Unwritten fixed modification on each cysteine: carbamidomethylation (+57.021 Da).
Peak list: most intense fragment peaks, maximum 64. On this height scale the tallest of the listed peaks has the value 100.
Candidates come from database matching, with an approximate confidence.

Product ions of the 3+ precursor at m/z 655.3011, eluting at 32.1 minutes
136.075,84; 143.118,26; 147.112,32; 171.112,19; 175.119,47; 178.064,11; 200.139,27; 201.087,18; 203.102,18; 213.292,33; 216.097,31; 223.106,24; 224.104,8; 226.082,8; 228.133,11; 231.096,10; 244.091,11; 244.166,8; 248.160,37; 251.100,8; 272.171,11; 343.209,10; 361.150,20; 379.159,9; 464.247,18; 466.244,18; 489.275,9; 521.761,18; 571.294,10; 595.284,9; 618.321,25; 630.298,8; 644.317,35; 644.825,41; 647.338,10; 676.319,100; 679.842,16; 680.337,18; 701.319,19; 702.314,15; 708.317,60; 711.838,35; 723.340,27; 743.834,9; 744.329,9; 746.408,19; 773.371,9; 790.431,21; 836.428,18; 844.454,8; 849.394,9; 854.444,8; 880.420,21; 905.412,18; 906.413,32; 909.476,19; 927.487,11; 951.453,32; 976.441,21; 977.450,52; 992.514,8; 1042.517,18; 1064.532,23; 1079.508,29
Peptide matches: {"YSQVAPM[Oxidation]DM[Oxidation]YKEVNTR": "99%"}
Modified residues: oxidation on M7 and oxidation on M9; Backbone bonds with an ion: 9 of 15; Precursor neutral mass: 1962.881 Da; Order not fixed by the main ion series: Y1-S2, P6-M9, V13-T15
Fragment matches: 175.119: y1 | 489.275: y4 | 618.321: y5 | 746.408: y6 | 909.476: y7 | 708.317: y11++ | 743.834: y12++ | 251.100: b2 | 379.159: b3 | 992.514: y8-CH4SO | 676.319: y11-CH4SO++ | 711.838: y12-CH4SO++ | 361.150: b3-H2O | 223.106: a2 | 136.075: Y immonium

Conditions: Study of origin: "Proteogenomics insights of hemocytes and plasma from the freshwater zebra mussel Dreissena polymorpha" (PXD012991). The biological source of the sample is Dreissena polymorpha. The proteins were cleaved with trypsin. Instrument: Q Exactive.